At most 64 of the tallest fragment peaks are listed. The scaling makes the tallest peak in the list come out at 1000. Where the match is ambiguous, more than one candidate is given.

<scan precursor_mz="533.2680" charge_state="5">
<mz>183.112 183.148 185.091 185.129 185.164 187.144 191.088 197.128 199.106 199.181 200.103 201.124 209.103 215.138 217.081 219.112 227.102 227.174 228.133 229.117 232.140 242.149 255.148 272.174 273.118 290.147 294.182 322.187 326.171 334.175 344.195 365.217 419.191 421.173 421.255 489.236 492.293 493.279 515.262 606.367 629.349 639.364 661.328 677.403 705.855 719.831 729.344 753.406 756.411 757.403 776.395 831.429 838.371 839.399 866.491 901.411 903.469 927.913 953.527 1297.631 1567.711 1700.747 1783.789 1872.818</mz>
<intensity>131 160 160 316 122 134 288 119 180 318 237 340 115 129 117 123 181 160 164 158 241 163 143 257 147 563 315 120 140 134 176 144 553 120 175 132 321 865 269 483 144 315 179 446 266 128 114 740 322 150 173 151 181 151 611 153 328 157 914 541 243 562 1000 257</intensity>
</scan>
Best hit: TDGDLHIDTHHTIEDTALALGAAFK, probability 0.90
Chemical formula: C116H180N32O40
Theoretical neutral mass: 2661.3035 Da
Precursor error: +0.1 ppm
Neutral mass: 2661.304 Da
Peak annotations: y2 (294.182); y3 (365.217); y3 2+ (183.112); y5 (493.279); y6 (606.367); y7 (677.403); b2 (217.081); b15 (1700.747); b16 2+ (901.411); b17 (1872.818); b24 3+ (839.399); b13-H2O 2+ (719.831); b14-H2O (1567.711); b16-H2O (1783.789); b17-H2O 2+ (927.913); internal GAA (200.103); internal ALG (242.149); internal AAF (290.147)

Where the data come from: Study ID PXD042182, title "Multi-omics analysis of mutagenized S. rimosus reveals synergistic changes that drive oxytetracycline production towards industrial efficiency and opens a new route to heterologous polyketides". The biological source of the sample is Streptomyces rimosus subsp. rimosus. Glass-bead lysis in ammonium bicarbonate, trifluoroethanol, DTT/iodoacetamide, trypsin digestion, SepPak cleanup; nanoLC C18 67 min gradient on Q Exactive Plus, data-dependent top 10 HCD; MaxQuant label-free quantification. Experimental condition: material: cells. Cleaved with trypsin. Note that fragments of known charge are reported as if singly charged.